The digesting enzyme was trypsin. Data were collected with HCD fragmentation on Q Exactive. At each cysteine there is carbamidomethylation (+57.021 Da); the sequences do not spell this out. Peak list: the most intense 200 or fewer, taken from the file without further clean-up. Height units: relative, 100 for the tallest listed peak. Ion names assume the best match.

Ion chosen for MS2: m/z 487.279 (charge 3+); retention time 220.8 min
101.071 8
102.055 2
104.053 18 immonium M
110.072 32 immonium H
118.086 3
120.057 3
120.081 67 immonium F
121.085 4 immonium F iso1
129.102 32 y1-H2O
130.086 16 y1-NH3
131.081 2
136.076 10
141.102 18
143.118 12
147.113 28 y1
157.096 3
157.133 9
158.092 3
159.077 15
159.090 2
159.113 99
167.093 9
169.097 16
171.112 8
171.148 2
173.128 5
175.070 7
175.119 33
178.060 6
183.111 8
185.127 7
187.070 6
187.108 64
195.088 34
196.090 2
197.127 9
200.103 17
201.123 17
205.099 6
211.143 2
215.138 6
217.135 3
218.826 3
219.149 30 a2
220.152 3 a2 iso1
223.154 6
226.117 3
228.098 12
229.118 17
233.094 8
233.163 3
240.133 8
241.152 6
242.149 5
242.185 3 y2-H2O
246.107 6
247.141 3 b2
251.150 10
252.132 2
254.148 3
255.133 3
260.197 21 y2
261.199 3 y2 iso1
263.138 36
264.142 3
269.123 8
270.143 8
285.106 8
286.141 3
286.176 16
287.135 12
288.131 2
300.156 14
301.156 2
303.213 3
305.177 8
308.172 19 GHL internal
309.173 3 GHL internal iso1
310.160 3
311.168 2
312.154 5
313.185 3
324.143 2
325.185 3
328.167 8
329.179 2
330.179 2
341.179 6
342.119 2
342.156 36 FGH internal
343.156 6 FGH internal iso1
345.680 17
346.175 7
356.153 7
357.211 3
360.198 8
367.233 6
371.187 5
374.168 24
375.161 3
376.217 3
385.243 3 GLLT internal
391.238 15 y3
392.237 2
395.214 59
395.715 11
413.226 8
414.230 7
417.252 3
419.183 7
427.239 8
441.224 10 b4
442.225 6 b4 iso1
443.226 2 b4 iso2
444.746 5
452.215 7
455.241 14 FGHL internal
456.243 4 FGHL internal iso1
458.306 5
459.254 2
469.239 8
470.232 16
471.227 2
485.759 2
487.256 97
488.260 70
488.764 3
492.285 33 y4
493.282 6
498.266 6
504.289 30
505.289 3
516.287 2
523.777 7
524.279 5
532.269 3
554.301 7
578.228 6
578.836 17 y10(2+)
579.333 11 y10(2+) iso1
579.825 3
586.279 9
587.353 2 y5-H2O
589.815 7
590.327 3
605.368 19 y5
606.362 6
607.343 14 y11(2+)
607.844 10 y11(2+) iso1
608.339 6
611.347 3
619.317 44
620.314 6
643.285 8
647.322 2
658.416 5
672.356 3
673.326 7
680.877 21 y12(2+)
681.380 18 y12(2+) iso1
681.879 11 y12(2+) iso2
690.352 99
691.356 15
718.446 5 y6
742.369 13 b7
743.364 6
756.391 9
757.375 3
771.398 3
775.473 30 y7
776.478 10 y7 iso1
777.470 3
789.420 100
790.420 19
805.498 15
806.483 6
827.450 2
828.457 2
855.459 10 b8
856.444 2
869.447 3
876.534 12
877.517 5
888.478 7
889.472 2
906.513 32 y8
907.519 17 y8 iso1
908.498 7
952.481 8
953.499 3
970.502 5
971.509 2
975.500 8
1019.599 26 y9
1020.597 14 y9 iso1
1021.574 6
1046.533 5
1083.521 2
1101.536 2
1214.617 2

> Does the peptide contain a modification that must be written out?
No reportable modification.

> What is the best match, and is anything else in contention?
VFGHLMGLLTMIK (prob. 99%)

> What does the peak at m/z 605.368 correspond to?
m/z 605.368 is identified as y5, representing the last 5 residues (LTMIK), charge 1+.

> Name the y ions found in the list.
y1, y2, y3, y4, y5, y6, y7, y8, y9, y10, y11 and y12.

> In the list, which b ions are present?
b2, b4, b7 and b8.

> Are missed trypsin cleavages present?
It has none.